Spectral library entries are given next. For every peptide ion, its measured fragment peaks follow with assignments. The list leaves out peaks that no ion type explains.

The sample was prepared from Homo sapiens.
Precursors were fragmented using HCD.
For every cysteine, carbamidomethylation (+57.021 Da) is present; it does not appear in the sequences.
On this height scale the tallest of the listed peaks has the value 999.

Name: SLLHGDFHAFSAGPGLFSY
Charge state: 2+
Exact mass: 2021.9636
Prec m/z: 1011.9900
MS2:
	155.081/139 [internal GP]
	173.129/133 [a2]
	182.081/98 [y1]
	201.123/166 [b2]
	207.113/97 [internal FS-CO]
	212.103/116 [internal GPG]
	235.107/173 [internal FS]
	251.151/65 [internal LH]
	268.165/163 [internal PGL]
	269.113/198 [y2]
	325.188/106 [internal GPGL]
	398.173/60 [y3-H2O]
	415.234/88 [internal PGLF]
	416.182/101 [y3]
	423.272/90 [a4]
	451.265/198 [b4]
	489.743/62 [b9++]
	502.266/78 [internal PGLFS]
	563.274/83 [b10++]
	597.786/92 [b11-H2O++]
	606.794/82 [b11++]
	623.316/177 [b6]
	633.304/141 [b12-H2O++]
	642.310/73 [b12++]
	670.822/336 [b13++]
	683.339/367 [y6]
	719.347/72 [b14++]
	738.856/97 [b15-H2O++]
	740.361/242 [y7]
	742.384/55 [a7]
	747.859/999 [b15++]
	770.382/178 [b7]
	804.402/335 [b16++]
	898.429/51 [y9]
	907.440/333 [b8]
	912.439/72 [b18-H2O++]
	921.454/60 [b18++]
	950.488/99 [a9]
	960.461/48 [b9-H2O]
	978.479/368 [b9]
	1125.545/413 [b10]
	1194.575/192 [b11-H2O]
	1212.582/178 [b11]
	1253.593/50 [y12]
	1255.618/67 [a12]
	1265.611/257 [b12-H2O]
	1283.617/280 [b12]
	1322.619/71 [b13-H2O]
	1340.637/539 [b13]
	1572.713/86 [y15]
	1709.765/64 [y16]
Posterior probability: 0.99

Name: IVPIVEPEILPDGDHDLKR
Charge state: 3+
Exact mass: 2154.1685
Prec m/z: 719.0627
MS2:
	110.072/65 [imm. H]
	175.119/211 [y1]
	183.149/749 [internal PI-CO]
	185.165/300 [a2]
	197.128/61 [internal VP]
	199.108/176 [internal EP-CO]
	201.124/27 [internal VE-CO]
	209.092/29 [internal EP-H2O]
	211.144/553 [internal PI]
	213.087/19 [internal PD]
	213.160/125 [b2]
	215.139/55 [internal EI-CO]
	227.103/541 [internal EP]
	229.118/51 [internal VE]
	243.133/42 [internal EI]
	253.093/21 [internal DH]
	310.212/195 [b3]
	322.179/14 [internal PEI-H2O]
	334.696/114 [y5++]
	340.186/531 [internal PEI]
	385.133/58 [internal PDGD]
	411.716/21 [y7-H2O++]
	416.298/193 [y3]
	420.720/182 [y7++]
	439.256/219 [internal PIVE]
	453.270/146 [internal PEIL]
	478.233/16 [y8++]
	517.756/86 [y9-H2O++]
	526.760/353 [y9++]
	531.325/106 [y4]
	583.302/106 [y10++]
	637.222/21 [internal PDGDHD]
	639.844/66 [y11++]
	665.348/100 [internal PIVEPE]
	668.384/353 [y5]
	743.885/16 [y13-H2O++]
	744.390/17 [y13-H2O++ M+1]
	752.893/333 [y13++]
	808.404/26 [y14-H2O++]
	817.414/20 [y14++]
	822.424/21 [y7-H2O]
	840.435/299 [y7]
	866.941/50 [y15++]
	867.449/65 [y15++ M+1]
	923.487/15 [y16++]
	955.461/107 [y8]
	1034.511/90 [y9-H2O]
	1052.511/999 [y9]
	1165.593/147 [y10]
	1504.787/53 [y13]
Posterior probability: 0.99